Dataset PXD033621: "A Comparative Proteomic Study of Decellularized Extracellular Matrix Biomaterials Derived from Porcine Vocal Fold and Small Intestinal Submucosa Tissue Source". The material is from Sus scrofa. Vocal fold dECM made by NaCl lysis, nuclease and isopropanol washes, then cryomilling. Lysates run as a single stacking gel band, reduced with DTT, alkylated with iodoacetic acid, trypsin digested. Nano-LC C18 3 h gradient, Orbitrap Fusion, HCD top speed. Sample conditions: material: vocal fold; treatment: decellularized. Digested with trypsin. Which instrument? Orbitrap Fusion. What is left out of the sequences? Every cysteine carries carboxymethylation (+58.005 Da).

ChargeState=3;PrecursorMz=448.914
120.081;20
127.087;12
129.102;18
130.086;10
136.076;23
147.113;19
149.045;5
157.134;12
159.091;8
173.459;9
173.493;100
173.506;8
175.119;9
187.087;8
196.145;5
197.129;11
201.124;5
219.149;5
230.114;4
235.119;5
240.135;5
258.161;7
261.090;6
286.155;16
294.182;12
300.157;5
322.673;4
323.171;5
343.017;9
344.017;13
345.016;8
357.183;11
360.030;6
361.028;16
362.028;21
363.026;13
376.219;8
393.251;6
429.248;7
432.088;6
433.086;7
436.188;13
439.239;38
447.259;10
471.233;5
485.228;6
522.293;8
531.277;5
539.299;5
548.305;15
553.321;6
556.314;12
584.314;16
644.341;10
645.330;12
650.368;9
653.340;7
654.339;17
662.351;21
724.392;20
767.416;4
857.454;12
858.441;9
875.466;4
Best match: VWALGGVNTATQK
Confidence: 0.99
Molecular formula: C60H97N17O18
Share of listed intensity explained: 28%
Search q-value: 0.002
Annotated peaks:
662.351,y6+
147.113,y1+
129.102,y1-H2O+
584.314,b6+
286.155,b2+
548.305,y5+
645.330,y6-NH3+
857.454,y9-H2O+
447.259,y4+
130.086,y1-NH3+
644.341,y6-H2O+
858.441,y9-NH3+
376.219,y3+
159.091,imm(W)
258.161,a2+
429.248,y4-H2O+
531.277,y5-NH3+
875.466,y9+
322.673,y6-H2O++